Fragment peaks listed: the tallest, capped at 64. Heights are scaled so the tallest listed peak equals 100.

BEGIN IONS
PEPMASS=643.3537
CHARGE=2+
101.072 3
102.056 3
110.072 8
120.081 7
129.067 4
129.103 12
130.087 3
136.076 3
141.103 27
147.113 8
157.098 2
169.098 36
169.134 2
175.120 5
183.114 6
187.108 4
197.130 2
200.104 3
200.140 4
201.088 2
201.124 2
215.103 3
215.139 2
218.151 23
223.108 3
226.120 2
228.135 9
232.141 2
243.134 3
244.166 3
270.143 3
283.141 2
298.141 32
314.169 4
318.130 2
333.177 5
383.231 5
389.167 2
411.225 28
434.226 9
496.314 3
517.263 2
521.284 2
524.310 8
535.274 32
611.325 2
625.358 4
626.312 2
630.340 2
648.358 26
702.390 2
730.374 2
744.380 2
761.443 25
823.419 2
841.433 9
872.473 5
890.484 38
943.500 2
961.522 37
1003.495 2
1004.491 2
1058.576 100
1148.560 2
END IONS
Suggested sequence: AGVPAELITTDAK [99%]
Mods: none; Precursor error: +0.2 ppm; From protein: Homoserine dehydrogenase (hom, A0ABY3YYX2); Species: Streptomyces rimosus
Marked peaks: 101.072 = a2, 102.056 = immonium E, 129.067 = b2, 129.103 = y1-H2O, 130.087 = y1-NH3, 141.103 = PA-CO internal, 147.113 = y1, 157.098 = GV internal, 169.098 = PA internal, 169.134 = VP-CO internal, 197.130 = VP internal, 200.140 = a3, 201.088 = AE internal, 201.124 = y2-NH3, 215.139 = IT internal, 218.151 = y2, 228.135 = b3, 243.134 = EL internal, 298.141 = PAE internal, 314.169 = AEL internal, 318.130 = TTD internal, 333.177 = y3, 389.167 = TTDA internal, 411.225 = PAEL internal, 434.226 = y4, 517.263 = y5-H2O, 521.284 = y10-NH3++, 524.310 = PAELI internal, 535.274 = y5, 625.358 = PAELIT internal, 648.358 = y6, 761.443 = y7, 872.473 = y8-H2O, 890.484 = y8, 961.522 = y9, 1058.576 = y10

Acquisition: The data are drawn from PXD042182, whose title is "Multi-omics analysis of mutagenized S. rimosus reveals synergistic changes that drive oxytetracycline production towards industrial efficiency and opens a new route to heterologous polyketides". The origin of the sample is Streptomyces rimosus subsp. rimosus. Multi-omics comparison of wild-type Streptomyces rimosus with a classical-mutagenesis oxytetracycline hyperproducer, and a derivative in which the oxytetracycline cluster was deleted, grown in mannitol minimal medium. Label-free proteomes were taken during the oxytetracycline production phase (24 h) in biological triplicates. The runs here are MaxQuant peak-list partitions that each contain spectra from all samples. Sample conditions: material: cells. Enzymatic digestion was performed using trypsin. Mass spectrometer used: Q Exactive HF. Fragment peaks have been charge-reduced to 1+ wherever their charge could be determined.